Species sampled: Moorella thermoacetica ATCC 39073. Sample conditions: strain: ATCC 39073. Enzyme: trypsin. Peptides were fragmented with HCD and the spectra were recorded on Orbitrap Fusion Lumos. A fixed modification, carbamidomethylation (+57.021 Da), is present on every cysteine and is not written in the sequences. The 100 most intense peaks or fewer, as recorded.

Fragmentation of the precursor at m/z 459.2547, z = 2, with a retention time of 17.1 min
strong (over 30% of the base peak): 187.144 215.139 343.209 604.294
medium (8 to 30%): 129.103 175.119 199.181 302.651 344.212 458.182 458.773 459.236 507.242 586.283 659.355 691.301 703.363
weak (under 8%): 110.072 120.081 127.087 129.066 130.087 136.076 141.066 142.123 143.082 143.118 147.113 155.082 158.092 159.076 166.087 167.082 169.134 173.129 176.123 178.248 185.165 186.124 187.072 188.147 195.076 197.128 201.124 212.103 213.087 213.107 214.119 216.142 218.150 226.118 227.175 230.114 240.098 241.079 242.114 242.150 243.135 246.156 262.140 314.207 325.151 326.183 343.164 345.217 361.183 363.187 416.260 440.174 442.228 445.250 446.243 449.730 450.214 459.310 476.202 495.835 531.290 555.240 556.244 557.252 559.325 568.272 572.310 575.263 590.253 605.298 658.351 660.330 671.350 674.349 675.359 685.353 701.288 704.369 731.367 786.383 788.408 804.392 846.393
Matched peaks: y1 at 147.113 | y2 at 262.140 | y3 at 363.187 | y5 at 507.242 | y6 at 604.294 | y6^2 at 302.651 | y7 at 703.363 | b2 at 215.139 | b3 at 314.207 | y1-H2O at 129.103 | y1-NH3 at 130.087 | y6-H2O at 586.283 | y7-H2O at 685.353 | b2-H2O at 197.128 | a2 at 187.144 | internal PG-CO at 127.087 | internal PG at 155.082 | internal PGS at 242.114 | internal PGST at 343.164 | a2 M+1 at 188.147 | b2 M+1 at 216.142 | y6 M+1 at 605.298 | y7 M+1 at 704.369
Candidate: TIVPGSTDK 0.90
PTMs: none
Monoisotopic mass: 916.4866 Da
Error: +9.0 ppm
Bonds covered: 6 of 8
Order not fixed by the main ion series: T1-I2, G5-S6